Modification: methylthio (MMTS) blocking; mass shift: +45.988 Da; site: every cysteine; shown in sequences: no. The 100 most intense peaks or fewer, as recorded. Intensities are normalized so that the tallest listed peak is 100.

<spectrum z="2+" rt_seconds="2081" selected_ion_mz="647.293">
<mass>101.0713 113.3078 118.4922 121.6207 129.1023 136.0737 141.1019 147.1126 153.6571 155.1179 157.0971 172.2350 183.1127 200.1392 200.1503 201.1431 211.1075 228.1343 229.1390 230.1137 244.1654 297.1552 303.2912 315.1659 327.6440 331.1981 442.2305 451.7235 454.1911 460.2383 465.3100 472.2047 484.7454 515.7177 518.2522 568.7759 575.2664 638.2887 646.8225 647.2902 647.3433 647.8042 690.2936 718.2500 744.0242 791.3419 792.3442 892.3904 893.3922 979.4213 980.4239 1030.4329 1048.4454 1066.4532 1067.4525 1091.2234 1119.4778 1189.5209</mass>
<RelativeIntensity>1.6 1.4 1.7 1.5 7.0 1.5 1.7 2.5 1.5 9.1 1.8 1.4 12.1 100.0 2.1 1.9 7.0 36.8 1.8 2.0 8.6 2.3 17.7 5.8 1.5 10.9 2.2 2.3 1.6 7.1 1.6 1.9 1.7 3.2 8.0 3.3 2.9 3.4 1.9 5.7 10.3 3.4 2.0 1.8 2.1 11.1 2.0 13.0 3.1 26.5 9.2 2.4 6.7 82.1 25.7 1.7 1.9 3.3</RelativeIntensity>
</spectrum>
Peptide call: NLSSTTDDESPK (99%)
Elemental formula: C51H84N14O25
Calculated monoisotopic mass: 1292.5732 Da
Protein: Ladinin-1 (Lad1, P57016)
Ion assignments:
* 129.1023 = y1-H2O
* 147.1126 = y1
* 200.1392 = a2
* 201.1431 = a2 isotope
* 211.1075 = b2-NH3
* 228.1343 = b2
* 229.1390 = b2 isotope
* 244.1654 = y2
* 297.1552 = b3-H2O
* 315.1659 = b3
* 331.1981 = y3
* 442.2305 = y4-H2O
* 460.2383 = y4
* 575.2664 = y5
* 638.2887 = prec-H2O++
* 647.2902 = prec++
* 690.2936 = y6
* 791.3419 = y7
* 792.3442 = y7 isotope
* 892.3904 = y8
* 893.3922 = y8 isotope
* 979.4213 = y9
* 980.4239 = y9 isotope
* 1048.4454 = y10-H2O
* 1066.4532 = y10
* 1067.4525 = y10 isotope

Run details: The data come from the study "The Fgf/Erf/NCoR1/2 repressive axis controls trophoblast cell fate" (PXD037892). Source species: Mus musculus. Conditions of this sample: strain: TSGFP trophoblast stem cell line; material: trophoblast stem cells; genotype: Tbl1x-3xFlag overexpression; treatment: PD0325901; dose: 3 µM; extract: anti-FLAG co-immunoprecipitation of nuclear extract, on-bead digest; method: Q Exactive HF. The digesting enzyme was trypsin. Fragmented by HCD.